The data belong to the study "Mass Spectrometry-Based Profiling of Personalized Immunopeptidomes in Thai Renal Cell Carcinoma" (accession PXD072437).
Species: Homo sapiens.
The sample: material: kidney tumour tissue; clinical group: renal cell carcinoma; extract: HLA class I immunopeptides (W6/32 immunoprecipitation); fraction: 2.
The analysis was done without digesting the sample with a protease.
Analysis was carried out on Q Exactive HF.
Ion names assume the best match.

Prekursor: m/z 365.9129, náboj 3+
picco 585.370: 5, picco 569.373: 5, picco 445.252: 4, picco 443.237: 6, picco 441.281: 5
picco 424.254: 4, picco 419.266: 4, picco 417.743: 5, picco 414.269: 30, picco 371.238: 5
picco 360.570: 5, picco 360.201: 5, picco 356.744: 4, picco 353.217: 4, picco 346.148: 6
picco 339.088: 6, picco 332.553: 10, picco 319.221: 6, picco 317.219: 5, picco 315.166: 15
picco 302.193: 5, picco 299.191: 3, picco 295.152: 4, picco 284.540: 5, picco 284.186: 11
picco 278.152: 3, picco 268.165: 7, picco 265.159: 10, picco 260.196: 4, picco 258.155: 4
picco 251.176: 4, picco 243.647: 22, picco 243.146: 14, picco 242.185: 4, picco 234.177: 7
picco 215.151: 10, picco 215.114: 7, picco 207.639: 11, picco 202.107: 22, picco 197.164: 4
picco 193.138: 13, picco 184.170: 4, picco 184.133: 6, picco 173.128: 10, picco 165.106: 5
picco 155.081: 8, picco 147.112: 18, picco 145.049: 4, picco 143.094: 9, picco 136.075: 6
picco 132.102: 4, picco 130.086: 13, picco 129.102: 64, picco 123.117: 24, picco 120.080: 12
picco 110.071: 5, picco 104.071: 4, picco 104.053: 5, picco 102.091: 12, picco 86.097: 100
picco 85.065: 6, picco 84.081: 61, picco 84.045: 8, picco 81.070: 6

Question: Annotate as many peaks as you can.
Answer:
147.112 → y1
260.196 → y2
317.219 → y3
414.269 → y4
207.639 → y4^2
242.185 → b2
441.281 → b4
569.373 → b5
129.102 → y1-18
130.086 → y1-17
419.266 → y8-17^2
353.217 → b3-17
424.254 → b4-17
268.165 → int. IPG
84.045 → immonium Q-17
84.081 → immonium K-17
86.097 → immonium L/I

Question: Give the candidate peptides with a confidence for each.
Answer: KIQAKIPGLK, almost certain

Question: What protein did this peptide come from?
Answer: Reticulon-4 (RTN4, Q9NQC3), residues 1179 to 1188.

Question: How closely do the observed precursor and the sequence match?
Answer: With a calculated m/z of 365.9131, the error comes to -0.6 ppm.

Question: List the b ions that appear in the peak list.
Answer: b2, b4 and b5.

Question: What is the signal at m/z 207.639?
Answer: For m/z 207.639, the assignment is y4^2: the last 4 residues (PGLK), charge 2+.